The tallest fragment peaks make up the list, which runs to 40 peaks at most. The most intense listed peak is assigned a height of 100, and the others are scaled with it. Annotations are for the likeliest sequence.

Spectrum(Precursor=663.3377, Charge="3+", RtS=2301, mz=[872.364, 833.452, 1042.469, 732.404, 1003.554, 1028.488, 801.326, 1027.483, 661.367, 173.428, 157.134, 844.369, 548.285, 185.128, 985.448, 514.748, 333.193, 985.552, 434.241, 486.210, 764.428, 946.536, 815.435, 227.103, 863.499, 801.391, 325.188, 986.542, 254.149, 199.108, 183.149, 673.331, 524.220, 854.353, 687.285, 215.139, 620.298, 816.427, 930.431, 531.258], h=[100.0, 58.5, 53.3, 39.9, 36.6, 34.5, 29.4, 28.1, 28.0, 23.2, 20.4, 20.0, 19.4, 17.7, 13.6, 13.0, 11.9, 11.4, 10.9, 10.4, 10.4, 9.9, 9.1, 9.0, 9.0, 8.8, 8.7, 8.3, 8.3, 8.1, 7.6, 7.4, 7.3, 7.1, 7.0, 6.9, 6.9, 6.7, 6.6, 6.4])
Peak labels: y2 +WK = 333.19; y3 +T = 434.24; y4 +N = 548.29; y5 +L = 661.37; y6 +A = 732.40; y7 +T = 833.45; y8 +L = 946.54; y9 +G = 1003.55; b4 = 486.21; b7 +GGS = 687.29; b9 +GG = 801.33; b10 +A = 872.36; b11 +L = 985.45; b12 +G = 1042.47; y4-NH3 = 531.26; y7-H2O = 815.44; y7-NH3 = 816.43; y9-H2O = 985.55; b10-H2O = 854.35; a10 = 844.37; internal AL-CO = 157.13; internal AL = 185.13; internal LT = 215.14
Peptide call: NAYHGGSGGALGLTALNTWK - almost certain
Modified residues: none
Formula: C88H134N26O27
Error: +0.0 ppm
Bonds covered: 12 of 19
Precursor neutral mass: 1986.991 Da

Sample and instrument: The digestion used trypsin. MS instrument: Orbitrap Fusion | fragmentation: HCD.